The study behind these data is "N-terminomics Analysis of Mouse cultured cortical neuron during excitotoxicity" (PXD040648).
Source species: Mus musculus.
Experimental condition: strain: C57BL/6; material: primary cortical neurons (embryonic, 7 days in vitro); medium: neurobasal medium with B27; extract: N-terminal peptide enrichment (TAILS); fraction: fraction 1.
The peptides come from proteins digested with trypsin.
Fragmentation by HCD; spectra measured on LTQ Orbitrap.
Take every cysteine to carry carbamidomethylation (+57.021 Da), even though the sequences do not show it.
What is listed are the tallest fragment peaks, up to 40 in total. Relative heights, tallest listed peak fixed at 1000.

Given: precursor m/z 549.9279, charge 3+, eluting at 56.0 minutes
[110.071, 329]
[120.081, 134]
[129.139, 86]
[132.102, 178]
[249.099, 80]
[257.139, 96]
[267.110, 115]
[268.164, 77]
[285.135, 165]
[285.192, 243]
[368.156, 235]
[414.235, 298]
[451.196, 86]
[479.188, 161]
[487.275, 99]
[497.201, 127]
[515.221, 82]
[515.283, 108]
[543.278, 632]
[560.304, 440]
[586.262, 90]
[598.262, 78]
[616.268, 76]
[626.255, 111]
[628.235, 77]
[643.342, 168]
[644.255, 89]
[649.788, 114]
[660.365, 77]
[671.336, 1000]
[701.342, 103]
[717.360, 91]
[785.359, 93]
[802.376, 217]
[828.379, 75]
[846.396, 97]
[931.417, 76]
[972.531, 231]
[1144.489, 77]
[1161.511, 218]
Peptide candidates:
- K[+28.0313]QEEQMETEHFAL: moderate
- [+28.0313]-KQEEQMETEHFAL: very low
The site of the modification is ambiguous.
From protein: PC4 and SFRS1-interacting protein (Psip1, A2BI12) | Residues: 315-327 | Species: Mus musculus
Peak assignments (best match): b5 (671.34), b4 (543.28), imm. H (110.07), b3 (414.24), b2 (285.19), internal-TEH (368.16), b9 (1161.51), b6 (802.38), y1 (132.10), a5 (643.34), internal-HF (285.14), imm. F (120.08), internal-ETEH (497.20), internal-EH (267.11), b10^2+ (649.79), a4 (515.28), y7 (846.40), internal-HF-CO (257.14), y6 (717.36), a1 (129.14), internal-EH-H2O (249.10), b9-NH3 (1144.49), b2-NH3 (268.16), b7 (931.42)